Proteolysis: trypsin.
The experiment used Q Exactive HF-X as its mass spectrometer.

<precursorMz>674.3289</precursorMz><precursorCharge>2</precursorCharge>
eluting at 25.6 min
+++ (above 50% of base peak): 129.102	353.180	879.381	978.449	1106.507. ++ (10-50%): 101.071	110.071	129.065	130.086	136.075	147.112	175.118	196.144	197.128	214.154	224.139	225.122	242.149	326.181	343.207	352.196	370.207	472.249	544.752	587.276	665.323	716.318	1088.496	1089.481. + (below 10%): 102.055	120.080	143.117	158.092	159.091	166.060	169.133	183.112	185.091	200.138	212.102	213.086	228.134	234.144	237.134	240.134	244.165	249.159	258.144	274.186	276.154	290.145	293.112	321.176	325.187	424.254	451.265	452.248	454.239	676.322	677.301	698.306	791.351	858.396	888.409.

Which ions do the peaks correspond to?
175.118	y1+ +R
343.207	y3+ +PA
472.249	y4+ +E
587.276	y5+ +D
716.318	y6+ +E
879.381	y7+ +Y
978.449	y8+ +V
1106.507	y9+ +Q
242.149	b2+ +QI
370.207	b3+ +Q
158.092	y1-NH3+
326.181	y3-NH3+
454.239	y4-H2O+
698.306	y6-H2O+
1088.496	y9-H2O+
1089.481	y9-NH3+
544.752	y9-H2O++
224.139	b2-H2O+
225.122	b2-NH3+
352.196	b3-H2O+
353.180	b3-NH3+
451.265	b4-H2O+
452.248	b4-NH3+
858.396	b7-H2O+
101.071	a1+
214.154	a2+
665.323	prec-H2O++
200.138	internal-QV-CO
228.134	internal-QV
293.112	internal-YE
102.055	imm. E
136.075	imm. Y

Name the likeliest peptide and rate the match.
#1 QIQVYEDEPAR	0.99

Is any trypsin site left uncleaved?
None present.

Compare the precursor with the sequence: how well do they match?
Since the calculated m/z is 674.3306, the error works out to -2.5 ppm.

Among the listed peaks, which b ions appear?
b2 and b3.

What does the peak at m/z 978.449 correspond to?
Identity of m/z 978.449: y8+ - the last 8 residues (VYEDEPAR), charge 1+.